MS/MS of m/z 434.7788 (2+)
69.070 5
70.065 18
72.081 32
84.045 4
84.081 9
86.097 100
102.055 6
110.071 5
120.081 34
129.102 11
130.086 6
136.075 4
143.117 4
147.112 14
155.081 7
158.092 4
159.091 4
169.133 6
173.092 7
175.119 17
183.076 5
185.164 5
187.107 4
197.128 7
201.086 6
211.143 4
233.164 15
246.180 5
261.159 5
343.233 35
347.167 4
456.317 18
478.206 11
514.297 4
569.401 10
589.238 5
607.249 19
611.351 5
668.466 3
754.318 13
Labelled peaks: 147.112 -> y1 +K | 246.180 -> y2 +V | 343.233 -> y3 +P | 456.317 -> y4 +L | 569.401 -> y5 +I | 668.466 -> y6 +V | 201.086 -> b2 +EA | 129.102 -> y1-H2O | 130.086 -> y1-NH3 | 183.076 -> b2-H2O | 102.055 -> a1 | 173.092 -> a2 | 169.133 -> PV-CO internal | 197.128 -> PV internal | 211.143 -> LP internal | 70.065 -> imm P | 72.081 -> imm V | 84.045 -> imm E-H2O | 84.081 -> imm K-NH3 | 86.097 -> imm L/I
Top hit: EAVILPVK (firm, 99%)
Modifications: none
Molecular formula: C41H73N9O11
Precursor error: +0.1 ppm
Explained intensity: 64%
Backbone bonds with an ion: 6 of 7
Species: Mytilus edulis

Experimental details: The sample derives from Mytilus edulis. The sample: material: digestive gland mitochondria; extract: phosphoprotein enrichment; treatment: hypoxia-reoxygenation (10 min anoxia, 15 min reoxygenation). Proteins were digested with trypsin. Acquired on Q Exactive.